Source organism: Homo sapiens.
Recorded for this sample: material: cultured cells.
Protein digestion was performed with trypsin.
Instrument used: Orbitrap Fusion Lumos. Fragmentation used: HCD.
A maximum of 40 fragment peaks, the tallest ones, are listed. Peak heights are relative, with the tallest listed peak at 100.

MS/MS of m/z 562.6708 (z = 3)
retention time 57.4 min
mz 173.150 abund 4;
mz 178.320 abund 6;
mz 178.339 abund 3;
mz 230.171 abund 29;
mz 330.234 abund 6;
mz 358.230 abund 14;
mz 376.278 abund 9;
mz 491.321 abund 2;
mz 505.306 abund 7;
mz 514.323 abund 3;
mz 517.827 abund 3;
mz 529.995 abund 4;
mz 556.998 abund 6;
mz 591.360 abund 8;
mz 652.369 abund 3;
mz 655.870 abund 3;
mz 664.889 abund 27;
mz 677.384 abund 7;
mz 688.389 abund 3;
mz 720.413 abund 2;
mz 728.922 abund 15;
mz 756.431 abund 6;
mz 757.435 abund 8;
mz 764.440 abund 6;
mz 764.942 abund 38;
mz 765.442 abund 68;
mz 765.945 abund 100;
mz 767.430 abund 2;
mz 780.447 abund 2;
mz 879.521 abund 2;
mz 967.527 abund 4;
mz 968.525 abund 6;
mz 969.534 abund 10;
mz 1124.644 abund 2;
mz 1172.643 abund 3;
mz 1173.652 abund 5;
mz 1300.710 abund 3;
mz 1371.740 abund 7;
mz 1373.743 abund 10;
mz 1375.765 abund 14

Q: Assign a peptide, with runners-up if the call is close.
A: [TMT6plex]-QFFK[TMT6plex]DWK[TMT6plex]
Conf.: 99%
Competing matches: none

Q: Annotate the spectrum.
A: 230.171: cleaved tag, 330.234: a1, 358.230: b1, 376.278: y1, 517.827: y4++, 556.998: precursor-NH3+++, 591.360: y5++, 652.369: b3, 655.870: b6++, 664.889: y6++, 677.384: y3, 767.430: int FFK[TMT6plex]D, 1124.644: b5

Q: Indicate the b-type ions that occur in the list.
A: b1, b3, b5 and b6.

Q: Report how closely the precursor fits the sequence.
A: The calculated m/z comes out at 562.6709, for an error of -0.2 ppm.

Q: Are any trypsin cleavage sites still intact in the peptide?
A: The enzyme failed to cut after K4, giving a count of 1.